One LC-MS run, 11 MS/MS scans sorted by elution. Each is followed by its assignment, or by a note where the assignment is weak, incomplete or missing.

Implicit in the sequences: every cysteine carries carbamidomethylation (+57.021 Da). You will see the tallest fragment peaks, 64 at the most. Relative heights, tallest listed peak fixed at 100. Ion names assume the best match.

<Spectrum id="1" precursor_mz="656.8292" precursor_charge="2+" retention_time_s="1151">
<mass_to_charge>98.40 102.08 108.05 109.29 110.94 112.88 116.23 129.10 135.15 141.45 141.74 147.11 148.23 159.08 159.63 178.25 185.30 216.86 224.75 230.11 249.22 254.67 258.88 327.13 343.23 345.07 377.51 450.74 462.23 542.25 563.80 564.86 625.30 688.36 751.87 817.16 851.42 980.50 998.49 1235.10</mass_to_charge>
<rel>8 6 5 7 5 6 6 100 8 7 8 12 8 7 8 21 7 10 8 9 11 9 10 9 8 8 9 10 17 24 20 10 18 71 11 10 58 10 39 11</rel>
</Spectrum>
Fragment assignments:
129.10: y(1)-H2O
147.11: y(1)
159.08: a(2)
327.13: internal PND
462.23: b(4)
542.25: internal PNDSK
563.80: y(9)^2+
625.30: b(5)
688.36: y(6)
851.42: y(7)
998.49: y(8)
Best hit: GEKFYPNDSKK (probable, 95%)

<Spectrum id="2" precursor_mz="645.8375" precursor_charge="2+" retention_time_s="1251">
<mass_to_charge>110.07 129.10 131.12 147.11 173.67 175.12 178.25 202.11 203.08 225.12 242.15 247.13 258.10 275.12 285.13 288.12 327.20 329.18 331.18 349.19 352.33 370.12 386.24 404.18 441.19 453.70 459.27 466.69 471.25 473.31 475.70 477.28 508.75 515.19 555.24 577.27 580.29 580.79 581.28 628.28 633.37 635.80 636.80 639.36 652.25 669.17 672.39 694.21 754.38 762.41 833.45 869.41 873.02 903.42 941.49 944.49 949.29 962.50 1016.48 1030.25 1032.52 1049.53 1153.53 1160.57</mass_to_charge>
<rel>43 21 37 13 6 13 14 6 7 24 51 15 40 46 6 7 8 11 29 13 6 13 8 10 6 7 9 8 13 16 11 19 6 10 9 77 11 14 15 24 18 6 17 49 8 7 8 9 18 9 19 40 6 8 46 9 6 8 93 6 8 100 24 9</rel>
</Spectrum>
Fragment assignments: none made
Best hit: unassigned
Several fragments fit a peptide of similar m/z: HHFDDHEVVR/2 at m/z 645.80, with y(1) 175.12, b(2) 275.12, y(5) 639.36, b(5) 652.25, y(6) 754.38, y(7) 869.41, y(8) 1016.48, y(9) 1153.53

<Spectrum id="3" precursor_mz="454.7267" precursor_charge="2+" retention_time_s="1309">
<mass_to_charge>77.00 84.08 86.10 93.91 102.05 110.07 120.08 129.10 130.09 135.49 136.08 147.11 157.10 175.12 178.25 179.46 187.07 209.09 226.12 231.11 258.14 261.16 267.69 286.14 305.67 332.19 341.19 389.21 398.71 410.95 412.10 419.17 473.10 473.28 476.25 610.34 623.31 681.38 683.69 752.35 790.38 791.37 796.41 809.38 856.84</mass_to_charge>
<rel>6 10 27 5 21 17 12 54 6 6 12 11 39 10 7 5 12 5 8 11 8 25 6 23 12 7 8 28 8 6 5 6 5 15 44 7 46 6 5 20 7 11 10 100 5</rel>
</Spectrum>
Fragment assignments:
86.10: L/I immonium
102.05: E immonium
129.10: a(2)
136.08: Y immonium
157.10: b(2)
175.12: y(1)
187.07: internal GE
258.14: a(3)
286.14: b(3)
623.31: y(5)
752.35: y(6)
791.37: y(7)-H2O
809.38: y(7)
Best hit: VGELDGYR (possible, 55%)
Probably mixed in: IDAHNALR/2 at m/z 455.25, with y(4) 473.28, y(5) 610.34, y(6) 681.38, y(7) 796.41

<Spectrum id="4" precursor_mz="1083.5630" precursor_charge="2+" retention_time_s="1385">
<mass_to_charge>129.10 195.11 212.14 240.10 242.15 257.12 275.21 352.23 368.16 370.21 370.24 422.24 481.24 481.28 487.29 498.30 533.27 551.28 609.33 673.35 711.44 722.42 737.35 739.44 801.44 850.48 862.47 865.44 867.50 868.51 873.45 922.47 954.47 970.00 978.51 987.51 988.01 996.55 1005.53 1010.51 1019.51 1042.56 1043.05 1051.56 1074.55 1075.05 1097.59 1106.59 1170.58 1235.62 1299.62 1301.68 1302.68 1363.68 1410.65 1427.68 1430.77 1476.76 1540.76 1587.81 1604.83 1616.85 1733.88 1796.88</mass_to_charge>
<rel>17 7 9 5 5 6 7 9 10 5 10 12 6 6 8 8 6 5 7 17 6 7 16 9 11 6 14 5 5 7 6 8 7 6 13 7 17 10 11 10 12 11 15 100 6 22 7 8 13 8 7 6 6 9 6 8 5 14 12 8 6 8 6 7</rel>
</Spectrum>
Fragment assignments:
129.10: y(1)-H2O
609.33: y(5)-NH3
711.44: a(7)
722.42: b(7)-NH3
739.44: b(7)
868.51: b(8)-H2O
1010.51: b(18)^2+
1051.56: precursor-CH4SO^2+
1074.55: precursor-H2O^2+
1075.05: precursor-NH3^2+
1410.65: b(13)-NH3
1427.68: b(13)
1540.76: b(14)
Best hit: LVIIGNEFDM[Oxidation]AHALKTSYK (possible, 60%)

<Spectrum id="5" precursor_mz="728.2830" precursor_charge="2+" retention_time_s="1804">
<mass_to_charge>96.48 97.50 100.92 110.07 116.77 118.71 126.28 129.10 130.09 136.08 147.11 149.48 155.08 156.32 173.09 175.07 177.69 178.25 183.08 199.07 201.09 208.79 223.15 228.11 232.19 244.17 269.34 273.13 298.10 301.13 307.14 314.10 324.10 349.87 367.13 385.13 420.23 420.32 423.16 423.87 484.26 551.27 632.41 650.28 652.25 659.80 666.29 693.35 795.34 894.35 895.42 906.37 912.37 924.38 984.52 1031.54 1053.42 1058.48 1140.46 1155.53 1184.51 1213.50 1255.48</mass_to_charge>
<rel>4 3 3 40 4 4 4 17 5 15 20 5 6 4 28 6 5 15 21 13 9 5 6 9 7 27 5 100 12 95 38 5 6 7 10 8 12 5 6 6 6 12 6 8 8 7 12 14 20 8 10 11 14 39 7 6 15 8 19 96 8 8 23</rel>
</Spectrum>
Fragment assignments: none made
Best hit: no reliable match

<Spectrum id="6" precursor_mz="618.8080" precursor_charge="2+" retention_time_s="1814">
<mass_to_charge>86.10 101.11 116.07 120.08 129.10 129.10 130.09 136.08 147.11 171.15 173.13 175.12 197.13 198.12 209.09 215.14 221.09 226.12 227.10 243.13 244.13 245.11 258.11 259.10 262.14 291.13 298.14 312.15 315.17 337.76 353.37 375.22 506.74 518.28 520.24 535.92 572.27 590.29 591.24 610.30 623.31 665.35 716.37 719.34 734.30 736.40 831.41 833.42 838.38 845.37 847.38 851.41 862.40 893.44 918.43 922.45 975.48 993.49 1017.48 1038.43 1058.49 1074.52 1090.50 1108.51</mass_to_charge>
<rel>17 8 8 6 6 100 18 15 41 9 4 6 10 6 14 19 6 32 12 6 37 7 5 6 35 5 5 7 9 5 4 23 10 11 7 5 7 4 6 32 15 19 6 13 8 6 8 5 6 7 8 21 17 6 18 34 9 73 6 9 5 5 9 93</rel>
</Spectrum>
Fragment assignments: none made
Best hit: no reliable match

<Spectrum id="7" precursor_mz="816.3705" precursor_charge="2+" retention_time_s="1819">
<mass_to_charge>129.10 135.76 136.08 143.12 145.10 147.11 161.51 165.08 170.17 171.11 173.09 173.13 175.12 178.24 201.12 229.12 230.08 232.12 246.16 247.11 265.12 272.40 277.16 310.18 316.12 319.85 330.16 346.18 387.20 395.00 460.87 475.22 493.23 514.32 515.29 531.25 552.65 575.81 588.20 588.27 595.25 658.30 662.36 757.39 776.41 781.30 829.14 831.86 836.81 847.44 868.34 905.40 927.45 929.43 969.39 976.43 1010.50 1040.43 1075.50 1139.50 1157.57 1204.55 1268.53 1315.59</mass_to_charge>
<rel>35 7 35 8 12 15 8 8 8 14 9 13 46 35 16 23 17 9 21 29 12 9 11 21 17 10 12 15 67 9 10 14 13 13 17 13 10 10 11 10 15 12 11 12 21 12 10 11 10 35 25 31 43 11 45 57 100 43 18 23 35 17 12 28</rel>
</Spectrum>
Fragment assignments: none made
Best hit: no peptide assigned
Several fragments fit a peptide of similar m/z: YTVEVATSADM[Oxidation]SDAR/2 at m/z 816.36, with y(1) 175.12, y(2) 246.16, b(2) 265.12, b(4) 493.23, y(5) 595.25, y(8) 868.34, y(9) 969.39, y(10) 1040.43, y(11) 1139.50

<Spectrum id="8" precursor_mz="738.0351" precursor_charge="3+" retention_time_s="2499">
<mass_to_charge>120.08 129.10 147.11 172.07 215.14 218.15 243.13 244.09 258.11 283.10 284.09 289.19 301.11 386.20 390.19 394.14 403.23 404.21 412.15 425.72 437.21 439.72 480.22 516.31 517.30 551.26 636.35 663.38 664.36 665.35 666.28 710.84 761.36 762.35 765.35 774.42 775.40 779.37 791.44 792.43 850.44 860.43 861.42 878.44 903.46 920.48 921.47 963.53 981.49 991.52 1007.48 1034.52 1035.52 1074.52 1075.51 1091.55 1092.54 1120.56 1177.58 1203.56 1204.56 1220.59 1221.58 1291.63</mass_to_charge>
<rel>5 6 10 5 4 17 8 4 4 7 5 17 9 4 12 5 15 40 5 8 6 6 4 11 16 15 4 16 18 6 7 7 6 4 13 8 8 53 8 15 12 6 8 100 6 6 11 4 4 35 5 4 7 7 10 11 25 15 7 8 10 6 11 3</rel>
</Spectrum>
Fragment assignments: none made
Best hit: not identified
Several fragments fit a peptide of similar m/z: LGEHNIDVLEGNEQFINAAK/3 at m/z 737.70, with y(1) 147.11, y(2) 218.15, y(3) 289.19, y(4) 403.23, b(4) 437.21, y(5) 516.31, b(5) 551.26, y(6) 663.38, b(7) 779.37, y(7) 791.44, b(8) 878.44, y(8) 920.48, b(9) 991.52, y(9) 1034.52, y(10) 1091.55, b(10) 1120.56, b(11) 1177.58, y(11) 1220.59, b(12) 1291.63

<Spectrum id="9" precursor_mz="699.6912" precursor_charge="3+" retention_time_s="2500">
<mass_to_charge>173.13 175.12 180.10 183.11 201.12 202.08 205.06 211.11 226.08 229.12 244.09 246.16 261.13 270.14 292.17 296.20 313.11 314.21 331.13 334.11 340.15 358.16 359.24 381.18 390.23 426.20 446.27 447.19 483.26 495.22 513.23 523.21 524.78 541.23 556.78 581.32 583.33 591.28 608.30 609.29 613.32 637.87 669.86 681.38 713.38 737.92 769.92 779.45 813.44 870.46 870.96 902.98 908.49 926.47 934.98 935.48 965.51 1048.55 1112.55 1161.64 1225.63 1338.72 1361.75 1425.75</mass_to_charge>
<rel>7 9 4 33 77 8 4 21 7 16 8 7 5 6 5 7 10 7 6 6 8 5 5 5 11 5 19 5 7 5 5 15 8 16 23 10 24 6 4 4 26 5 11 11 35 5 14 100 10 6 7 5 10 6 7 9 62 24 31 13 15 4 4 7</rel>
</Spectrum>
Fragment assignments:
175.12: y(1)
201.12: a(2)
202.08: internal NS
205.06: internal M[Oxidation]G
211.11: b(2)-H2O
226.08: internal EN-H2O
229.12: b(2)
244.09: internal EN
246.16: y(2)
261.13: internal LM[Oxidation]
292.17: y(5)^2+
296.20: internal LSL-H2O
313.11: internal ENS-H2O
314.21: internal LSL
331.13: internal ENS
334.11: internal M[Oxidation]GE
340.15: b(3)-H2O
358.16: b(3)
359.24: y(3)
390.23: y(7)^2+
446.27: y(4)
447.19: internal LM[Oxidation]GE
483.26: y(9)^2+
524.78: y(10)-CH4SO^2+
541.23: b(5)-H2O
556.78: y(10)^2+
581.32: y(11)-CH4SO^2+
583.33: y(5)
613.32: y(11)^2+
637.87: y(12)-CH4SO^2+
669.86: y(12)^2+
681.38: y(13)-CH4SO^2+
713.38: y(13)^2+
737.92: y(14)-CH4SO^2+
769.92: y(14)^2+
779.45: y(7)
813.44: y(15)^2+
870.46: y(16)^2+
870.96: y(16)^2+ M+1
902.98: y(17)-CH4SO^2+
908.49: y(8)
934.98: y(17)^2+
935.48: y(17)^2+ M+1
965.51: y(9)
1048.55: y(10)-CH4SO
1112.55: y(10)
1161.64: y(11)-CH4SO
1225.63: y(11)
1338.72: y(12)
1361.75: y(13)-CH4SO
1425.75: y(13)
Best hit: EVENSLSLLM[Oxidation]GEPVHSIAR (confident, 99%)

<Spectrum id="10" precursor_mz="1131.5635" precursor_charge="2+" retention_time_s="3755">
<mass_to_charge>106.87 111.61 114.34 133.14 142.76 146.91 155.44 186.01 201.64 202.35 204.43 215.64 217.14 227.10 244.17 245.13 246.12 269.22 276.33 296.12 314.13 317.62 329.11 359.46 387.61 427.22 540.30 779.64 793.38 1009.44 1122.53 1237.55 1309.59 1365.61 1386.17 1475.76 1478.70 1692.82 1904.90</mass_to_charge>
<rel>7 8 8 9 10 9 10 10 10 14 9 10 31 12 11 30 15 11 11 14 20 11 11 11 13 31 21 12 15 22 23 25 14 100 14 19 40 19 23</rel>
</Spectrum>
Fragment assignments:
217.14: a(2)
245.13: b(2)
296.12: internal PDT-H2O
314.13: internal PDT
427.22: internal LPDT
540.30: internal PDTLI
1009.44: y(9)
1122.53: y(10)
1237.55: y(11)
1365.61: y(13)
1478.70: y(14)
1692.82: y(16)
1904.90: y(18)
Best hit: MLLPDTLIGADISEGMMEIGR (probable, 90%)

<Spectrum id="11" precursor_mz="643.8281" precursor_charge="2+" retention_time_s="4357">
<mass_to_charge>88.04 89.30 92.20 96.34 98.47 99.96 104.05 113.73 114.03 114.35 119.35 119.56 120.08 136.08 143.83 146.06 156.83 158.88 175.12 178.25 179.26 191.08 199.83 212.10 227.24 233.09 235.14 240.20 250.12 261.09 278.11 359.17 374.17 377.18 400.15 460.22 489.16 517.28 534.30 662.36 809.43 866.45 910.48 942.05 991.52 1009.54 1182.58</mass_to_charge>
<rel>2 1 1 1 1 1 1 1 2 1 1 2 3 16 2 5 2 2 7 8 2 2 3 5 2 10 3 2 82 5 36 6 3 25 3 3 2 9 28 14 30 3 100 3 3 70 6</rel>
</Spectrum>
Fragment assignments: none made
Best hit: no peptide assigned

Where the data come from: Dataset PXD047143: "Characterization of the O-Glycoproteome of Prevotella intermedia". The sample analysed here came from Prevotella intermedia ATCC 25611 = DSM 20706. The sample: strain: ATCC 25611. Digestion: trypsin. Run on Orbitrap Fusion Lumos.